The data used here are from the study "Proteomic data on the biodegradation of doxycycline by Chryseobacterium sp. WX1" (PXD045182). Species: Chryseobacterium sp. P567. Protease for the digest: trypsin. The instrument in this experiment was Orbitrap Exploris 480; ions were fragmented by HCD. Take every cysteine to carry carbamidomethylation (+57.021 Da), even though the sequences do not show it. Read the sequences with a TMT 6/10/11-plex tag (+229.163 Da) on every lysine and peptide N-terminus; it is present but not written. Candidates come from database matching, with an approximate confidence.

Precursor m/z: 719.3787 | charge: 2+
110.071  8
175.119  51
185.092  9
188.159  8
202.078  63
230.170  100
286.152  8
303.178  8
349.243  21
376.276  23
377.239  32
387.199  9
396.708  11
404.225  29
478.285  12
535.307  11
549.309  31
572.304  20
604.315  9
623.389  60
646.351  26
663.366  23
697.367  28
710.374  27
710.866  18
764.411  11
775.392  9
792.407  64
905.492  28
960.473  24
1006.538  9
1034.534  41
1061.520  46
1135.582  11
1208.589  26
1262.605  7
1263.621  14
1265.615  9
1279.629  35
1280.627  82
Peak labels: 175.119 y1 | 230.170 cleaved tag | 286.152 y2-NH3 | 303.178 y2 | 349.243 a1 | 377.239 b1 | 387.199 y3-NH3 | 404.225 y3 | 478.285 b2 | 535.307 b3 | 646.351 y5 | 663.366 b4 | 710.374 p-H2O 2+ | 710.866 p-NH3 2+ | 764.411 a5 | 775.392 y6 | 792.407 b5 | 905.492 b6 | 960.473 y8 | 1006.538 a7 | 1034.534 b7 | 1061.520 y9 | 1135.582 b8
Match: FTGQELETQR, confident
PTMs: only the fixed ones
Calculated mass: 1436.7462 Da
Mass error: -2.4 ppm
Matched intensity: 58%
Stretches of unproven order: none